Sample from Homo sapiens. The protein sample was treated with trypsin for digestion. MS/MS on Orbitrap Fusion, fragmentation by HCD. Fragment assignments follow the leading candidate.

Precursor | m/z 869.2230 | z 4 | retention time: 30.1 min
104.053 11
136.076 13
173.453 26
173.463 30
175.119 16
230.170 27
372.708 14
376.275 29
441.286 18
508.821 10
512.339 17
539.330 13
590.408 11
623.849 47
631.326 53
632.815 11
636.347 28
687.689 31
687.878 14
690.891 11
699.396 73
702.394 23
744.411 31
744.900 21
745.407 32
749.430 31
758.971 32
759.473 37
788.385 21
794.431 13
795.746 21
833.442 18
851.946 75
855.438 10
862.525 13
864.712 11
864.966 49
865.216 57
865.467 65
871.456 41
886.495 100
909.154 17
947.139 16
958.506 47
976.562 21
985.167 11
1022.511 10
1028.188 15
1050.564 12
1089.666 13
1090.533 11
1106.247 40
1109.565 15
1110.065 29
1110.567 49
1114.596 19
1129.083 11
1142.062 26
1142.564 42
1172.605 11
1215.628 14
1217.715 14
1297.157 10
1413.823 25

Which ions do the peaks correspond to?
175.119 y1 | 636.347 y5 | 749.430 y6 | 976.562 y8 | 1413.823 y12 | 886.495 y15 2+ | 1050.564 y18 2+ | 1114.596 y19 2+ | 1215.628 y21 2+ | 1297.157 y22 2+ | 441.286 b3 2+ | 623.849 b6 2+ | 687.878 b7 2+ | 744.900 b8 2+ | 794.431 b9 2+ | 851.946 b10 2+ | 687.689 b13 3+ | 1129.083 b15 2+ | 795.746 b16 3+ | 833.442 b17 3+ | 871.456 b18 3+ | 909.154 b19 3+ | 1022.511 b13-NH3 2+ | 864.712 prec-H2O 4+ | 864.966 prec-NH3 4+ | 136.076 immonium Y | 230.170 cleaved tag | 745.407 b8 2+ isotope | 865.216 prec-NH3 4+ isotope | 865.467 prec-NH3 4+ 2nd isotope

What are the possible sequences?
(tmt)-K(tmt)FFYSDQNVDSRDPVQLNLLYVQAR
ID confidence: almost certain, 99%
Also possible: none found
Likely interfering peptide: (tmt)-SGDAAIVDMVPGK(tmt)PM(ox)C(cam)VESFSDYPPLGR (4+), giving 539.330 y5 | 631.326 b5 | 702.394 y6 | 744.411 b6 | 958.506 b8